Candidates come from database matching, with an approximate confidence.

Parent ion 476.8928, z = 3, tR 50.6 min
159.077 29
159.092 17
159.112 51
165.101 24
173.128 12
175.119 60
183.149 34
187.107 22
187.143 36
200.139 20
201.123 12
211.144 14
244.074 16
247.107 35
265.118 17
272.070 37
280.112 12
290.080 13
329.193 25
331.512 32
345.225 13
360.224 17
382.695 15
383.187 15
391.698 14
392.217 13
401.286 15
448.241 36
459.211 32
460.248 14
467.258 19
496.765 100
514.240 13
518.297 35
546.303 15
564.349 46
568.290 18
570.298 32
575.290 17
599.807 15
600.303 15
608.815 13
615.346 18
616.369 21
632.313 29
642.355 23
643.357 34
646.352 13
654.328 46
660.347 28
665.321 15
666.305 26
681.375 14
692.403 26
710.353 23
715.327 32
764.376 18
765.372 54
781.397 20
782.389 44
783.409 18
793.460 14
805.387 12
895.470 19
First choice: EC[+57.0215]FPLQGHDVAR, probability 99%
Matched intensity: 35% | Protein's organism: Cricetulus griseus | Precursor neutral mass: 1427.657 Da | Residues whose order the peaks leave open: E1-C2, G7-H8, V10-A11
Assignments: 496.765 is y9++, 175.119 is y1+, 765.372 is y7-NH3+, 654.328 is y6+, 782.389 is y7+, 272.070 is b2-H2O+, 448.241 is y8++, 570.298 is y10++, 331.512 is y9+++, 895.470 is y8+, 764.376 is y7-H2O+, 382.695 is y7-H2O++, 383.187 is y7-NH3++, 391.698 is y7++, 460.248 is y4+, 290.080 is b2+, 345.225 is y3+

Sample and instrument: Sample source (organism): Cricetulus griseus. The sample: strain: CHO-K1 (monoclonal antibody producing); material: cells; medium: SFM-II; treatment: temperature shift to 31 °C. Protein digestion was performed with trypsin. Fragmentation by HCD; spectra measured on Orbitrap Eclipse.